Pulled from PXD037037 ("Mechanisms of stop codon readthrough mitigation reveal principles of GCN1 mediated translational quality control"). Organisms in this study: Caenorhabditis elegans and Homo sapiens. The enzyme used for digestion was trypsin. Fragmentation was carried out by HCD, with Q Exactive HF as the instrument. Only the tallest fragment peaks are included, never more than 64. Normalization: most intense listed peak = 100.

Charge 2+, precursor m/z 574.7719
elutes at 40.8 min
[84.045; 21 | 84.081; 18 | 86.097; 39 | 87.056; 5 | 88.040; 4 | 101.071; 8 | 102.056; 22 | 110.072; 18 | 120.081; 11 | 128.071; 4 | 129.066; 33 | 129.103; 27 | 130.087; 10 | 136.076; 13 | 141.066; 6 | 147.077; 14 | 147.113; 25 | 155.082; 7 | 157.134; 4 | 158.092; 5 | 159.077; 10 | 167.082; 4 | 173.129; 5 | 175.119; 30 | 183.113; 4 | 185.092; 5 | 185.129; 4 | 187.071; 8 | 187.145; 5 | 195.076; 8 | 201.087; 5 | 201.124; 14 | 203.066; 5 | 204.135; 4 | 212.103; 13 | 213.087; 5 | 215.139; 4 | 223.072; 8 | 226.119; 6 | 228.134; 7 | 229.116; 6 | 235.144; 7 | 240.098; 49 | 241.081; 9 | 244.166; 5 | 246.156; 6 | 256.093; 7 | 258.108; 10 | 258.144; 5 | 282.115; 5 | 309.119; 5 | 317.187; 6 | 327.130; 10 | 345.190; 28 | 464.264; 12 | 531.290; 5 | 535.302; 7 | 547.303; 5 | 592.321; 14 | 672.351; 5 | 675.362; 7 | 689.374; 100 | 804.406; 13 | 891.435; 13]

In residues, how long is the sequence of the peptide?
The peptide is 10 residues long.

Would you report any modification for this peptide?
Yep: carbamidomethylation on C7.

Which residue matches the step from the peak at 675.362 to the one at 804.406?
A difference of 129.044 is observed; it matches glutamate (E), residue mass 129.043.

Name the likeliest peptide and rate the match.
ADSAEQC(+57.02)LVR
Conf.: 0.98

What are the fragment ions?
175.12  y1
547.30  y4
675.36  y5
804.41  y6
187.07  b2
158.09  y1-NH3
256.09  b3-H2O
327.13  b4-H2O
159.08  a2
84.05  imm. E-H2O
86.10  imm. L/I
88.04  imm. D
101.07  imm. Q
102.06  imm. E

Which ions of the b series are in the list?
b2.

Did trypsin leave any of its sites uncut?
No, none.

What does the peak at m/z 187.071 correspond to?
m/z 187.071, ion b2, the first 2 residues (AD), charge 1+.